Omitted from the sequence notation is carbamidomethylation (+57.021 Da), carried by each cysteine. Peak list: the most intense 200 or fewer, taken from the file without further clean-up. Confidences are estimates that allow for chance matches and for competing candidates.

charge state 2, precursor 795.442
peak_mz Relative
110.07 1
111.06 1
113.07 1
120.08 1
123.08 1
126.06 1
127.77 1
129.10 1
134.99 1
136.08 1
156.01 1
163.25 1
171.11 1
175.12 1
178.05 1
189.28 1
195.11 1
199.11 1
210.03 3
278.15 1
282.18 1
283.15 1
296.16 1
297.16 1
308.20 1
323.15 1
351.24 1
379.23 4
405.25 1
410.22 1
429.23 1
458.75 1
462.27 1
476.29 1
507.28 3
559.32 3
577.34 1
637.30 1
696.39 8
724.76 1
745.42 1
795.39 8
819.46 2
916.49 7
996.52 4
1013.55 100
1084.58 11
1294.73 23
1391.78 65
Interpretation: TPPPLAPPPPQPQPR [fairly high, 90%]
Theoretical neutral mass: 1588.8726 Da
Bond coverage: 6 of 14
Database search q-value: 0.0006
Source protein: PPM-type phosphatase domain-containing protein (CHLRE_04g212300v5, A0A2K3DTX8)
Species: Chlamydomonas reinhardtii
Peak annotations: y9 (1013.55) | y13 (1391.78) | y12 (1294.73) | y10 (1084.58) | y13++ (696.39) | y8 (916.49) | int. PPLA (379.23) | y9++ (507.28) | b6-H2O (559.32) | b6 (577.34) | b2 (199.11) | a2 (171.11) | int. PPPLA (476.29) | int. PPL (308.20) | y8++ (458.75) | int. PPPL (405.25) | b3 (296.16) | b3-H2O (278.15) | y1 (175.12) | int. PP (195.11) | int. PLA (282.18)

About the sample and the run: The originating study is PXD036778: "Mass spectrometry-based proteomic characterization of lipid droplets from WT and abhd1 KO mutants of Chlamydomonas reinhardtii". Origin (species): Chlamydomonas reinhardtii. Experimental condition: material: isolated lipid droplets; treatment: nitrogen starvation; genotype: abhd1-2 knockout. Protein cleavage by trypsin. The spectra were recorded on Q Exactive HF.